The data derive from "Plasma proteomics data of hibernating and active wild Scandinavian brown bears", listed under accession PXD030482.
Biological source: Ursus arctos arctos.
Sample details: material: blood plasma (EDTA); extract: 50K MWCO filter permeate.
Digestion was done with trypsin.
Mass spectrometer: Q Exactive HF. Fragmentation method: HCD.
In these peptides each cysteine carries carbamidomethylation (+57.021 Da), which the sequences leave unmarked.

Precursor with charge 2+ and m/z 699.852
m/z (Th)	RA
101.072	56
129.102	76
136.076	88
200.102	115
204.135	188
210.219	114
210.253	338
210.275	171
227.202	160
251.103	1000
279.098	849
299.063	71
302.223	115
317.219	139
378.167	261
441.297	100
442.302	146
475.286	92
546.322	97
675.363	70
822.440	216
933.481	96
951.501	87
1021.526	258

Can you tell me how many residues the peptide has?
A total of 13 residues.

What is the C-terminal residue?
Residue: lysine (K).

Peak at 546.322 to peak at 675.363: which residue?
Here the gap is 129.041, a match for glutamate (E) with its residue mass of 129.043.

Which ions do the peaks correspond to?
y2+ (204.135) | y3+ (317.219) | y5+ (475.286) | y6+ (546.322) | y7+ (675.363) | y8+ (822.440) | y10+ (1021.526) | b2+ (279.098) | b3+ (378.167) | y1-H2O+ (129.102) | y9-NH3+ (933.481) | a2+ (251.103) | int. AQ (200.102) | imm(Q) (101.072) | imm(Y) (136.076)

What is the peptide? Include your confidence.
{"DYVAQFEASALGK": "firm, 99%"}

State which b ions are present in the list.
b2 and b3.

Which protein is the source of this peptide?
Apolipoprotein A-I (APOA1, P15497, Bos taurus), residues 51 to 63; the same sequence is also encoded elsewhere (other genes: 2).

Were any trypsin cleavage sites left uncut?
Zero.